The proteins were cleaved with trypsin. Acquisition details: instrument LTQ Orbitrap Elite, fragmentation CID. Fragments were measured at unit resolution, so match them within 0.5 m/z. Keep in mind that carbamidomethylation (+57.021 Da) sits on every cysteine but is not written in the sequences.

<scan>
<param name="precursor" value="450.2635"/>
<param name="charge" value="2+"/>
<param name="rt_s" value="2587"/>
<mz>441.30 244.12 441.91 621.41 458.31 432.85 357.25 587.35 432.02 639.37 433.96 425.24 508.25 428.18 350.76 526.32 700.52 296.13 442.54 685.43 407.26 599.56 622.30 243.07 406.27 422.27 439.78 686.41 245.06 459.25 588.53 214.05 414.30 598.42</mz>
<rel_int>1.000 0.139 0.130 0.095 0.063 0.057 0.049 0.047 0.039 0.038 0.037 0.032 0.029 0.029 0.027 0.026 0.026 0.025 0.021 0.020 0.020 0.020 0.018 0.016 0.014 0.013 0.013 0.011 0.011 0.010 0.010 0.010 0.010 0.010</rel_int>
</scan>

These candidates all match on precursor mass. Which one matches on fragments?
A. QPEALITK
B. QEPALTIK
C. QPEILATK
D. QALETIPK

Chosen: D (QALETIPK). The number of matched b and y ions is 0 for A, 0 for B, 1 for C and 7 for D.

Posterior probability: 0.99
Assigned peaks:
y2	244.12
b3-NH3	296.13
y6++	350.76
y3	357.25
b4-NH3	425.24
parent-H2O++	441.30
y4	458.31
y4 isotope	459.25
b5-NH3	526.32
y5	587.35
y5 isotope	588.53
b6-NH3	639.37
y6	700.52